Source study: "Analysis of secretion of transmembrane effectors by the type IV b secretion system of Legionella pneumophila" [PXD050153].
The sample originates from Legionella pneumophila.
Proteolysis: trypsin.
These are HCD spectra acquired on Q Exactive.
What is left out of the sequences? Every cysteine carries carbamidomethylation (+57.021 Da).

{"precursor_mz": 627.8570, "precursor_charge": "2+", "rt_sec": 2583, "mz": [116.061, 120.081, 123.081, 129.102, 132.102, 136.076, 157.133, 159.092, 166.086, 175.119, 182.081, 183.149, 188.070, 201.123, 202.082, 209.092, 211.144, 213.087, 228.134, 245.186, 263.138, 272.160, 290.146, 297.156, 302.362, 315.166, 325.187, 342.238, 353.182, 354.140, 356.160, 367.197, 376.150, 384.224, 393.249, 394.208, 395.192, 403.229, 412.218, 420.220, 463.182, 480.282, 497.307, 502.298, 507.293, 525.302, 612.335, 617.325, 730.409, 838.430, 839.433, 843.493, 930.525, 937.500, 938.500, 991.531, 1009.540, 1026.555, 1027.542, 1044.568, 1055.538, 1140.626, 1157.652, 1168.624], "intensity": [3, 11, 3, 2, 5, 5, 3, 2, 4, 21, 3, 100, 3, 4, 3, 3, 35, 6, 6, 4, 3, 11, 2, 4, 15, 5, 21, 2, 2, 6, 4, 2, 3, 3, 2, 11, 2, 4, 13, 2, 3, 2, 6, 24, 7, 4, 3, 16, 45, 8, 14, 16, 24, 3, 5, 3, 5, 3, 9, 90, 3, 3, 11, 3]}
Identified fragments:
- y1, 175.12
- a2, 183.15
- SI internal, 201.12
- NS internal, 202.08
- b2, 211.14
- IN internal, 228.13
- y2, 290.15
- INS-H2O internal, 297.16
- INS internal, 315.17
- b3, 325.19
- a4, 384.22
- b4-H2O, 394.21
- b4-NH3, 395.19
- y3, 403.23
- b4, 412.22
- a5, 497.31
- y4, 502.30
- b5-H2O, 507.29
- b5, 525.30
- y5, 617.33
- y6, 730.41
- y7, 843.49
- y8, 930.53
- y9-H2O, 1026.56
- y9-NH3, 1027.54
- y9, 1044.57
- y10-NH3, 1140.63
- y10, 1157.65
Best candidate: PINSIIDVLDR
Estimated confidence: 0.75
Not ruled out: PINSILDVLDR (confidence 0.25)